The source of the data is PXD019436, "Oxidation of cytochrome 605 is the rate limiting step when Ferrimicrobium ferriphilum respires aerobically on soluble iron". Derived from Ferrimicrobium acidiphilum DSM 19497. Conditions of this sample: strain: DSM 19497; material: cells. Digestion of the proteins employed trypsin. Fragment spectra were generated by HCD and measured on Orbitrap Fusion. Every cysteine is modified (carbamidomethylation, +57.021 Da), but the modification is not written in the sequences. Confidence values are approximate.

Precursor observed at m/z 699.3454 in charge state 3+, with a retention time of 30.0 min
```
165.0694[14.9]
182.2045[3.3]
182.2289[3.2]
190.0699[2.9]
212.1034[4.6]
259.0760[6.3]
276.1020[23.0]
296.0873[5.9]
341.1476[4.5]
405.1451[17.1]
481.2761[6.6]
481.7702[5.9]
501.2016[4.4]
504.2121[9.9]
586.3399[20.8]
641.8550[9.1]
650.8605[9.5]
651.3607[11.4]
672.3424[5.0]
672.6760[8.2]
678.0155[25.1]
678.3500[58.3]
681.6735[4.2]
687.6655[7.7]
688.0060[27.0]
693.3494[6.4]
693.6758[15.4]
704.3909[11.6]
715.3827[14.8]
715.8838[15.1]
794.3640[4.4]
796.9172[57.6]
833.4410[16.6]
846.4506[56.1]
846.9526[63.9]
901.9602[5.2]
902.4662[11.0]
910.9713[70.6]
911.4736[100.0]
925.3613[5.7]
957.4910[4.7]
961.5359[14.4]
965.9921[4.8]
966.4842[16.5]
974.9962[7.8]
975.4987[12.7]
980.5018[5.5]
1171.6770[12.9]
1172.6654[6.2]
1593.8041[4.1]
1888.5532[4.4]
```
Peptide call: M[Oxidation]QEVYQ[Deamidated]EPIKESLVTER
Chance of being right: 98%
Share of listed intensity explained: 86%
Bonds covered: 10 of 16
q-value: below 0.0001
Protein: Putative oxidoreductase (FEAC_05060, A0A0D8FWX2)
Residues: 107-123
Peak labels:
```
165.0694[14.9] n/a
182.2045[3.3] n/a
182.2289[3.2] n/a
190.0699[2.9] n/a
212.1034[4.6] b2-CH4SO
259.0760[6.3] b2-NH3
276.1020[23.0] b2
296.0873[5.9] n/a
341.1476[4.5] b3-CH4SO
405.1451[17.1] b3
481.2761[6.6] y8++
481.7702[5.9] n/a
501.2016[4.4] n/a
504.2121[9.9] b4
586.3399[20.8] y10++
641.8550[9.1] y11-H2O++
650.8605[9.5] y11++
651.3607[11.4] y11++ 13C
672.3424[5.0] n/a
672.6760[8.2] n/a
678.0155[25.1] precursor-CH4SO+++
678.3500[58.3] precursor-CH4SO+++ 13C
681.6735[4.2] n/a
687.6655[7.7] n/a
688.0060[27.0] n/a
693.3494[6.4] precursor-H2O+++
693.6758[15.4] precursor-NH3+++
704.3909[11.6] y6
715.3827[14.8] y12++
715.8838[15.1] y12++ 13C
794.3640[4.4] n/a
796.9172[57.6] y13++
833.4410[16.6] y7
846.4506[56.1] y14++
846.9526[63.9] y14++ 13C
901.9602[5.2] y15-H2O++
902.4662[11.0] y15-NH3++
910.9713[70.6] y15++
911.4736[100.0] y15++ 13C
925.3613[5.7] b7
957.4910[4.7] n/a
961.5359[14.4] y8
965.9921[4.8] y16-H2O++
966.4842[16.5] y16-NH3++
974.9962[7.8] y16++
975.4987[12.7] y16++ 13C
980.5018[5.5] n/a
1171.6770[12.9] y10
1172.6654[6.2] n/a
1593.8041[4.1] n/a
1888.5532[4.4] n/a
```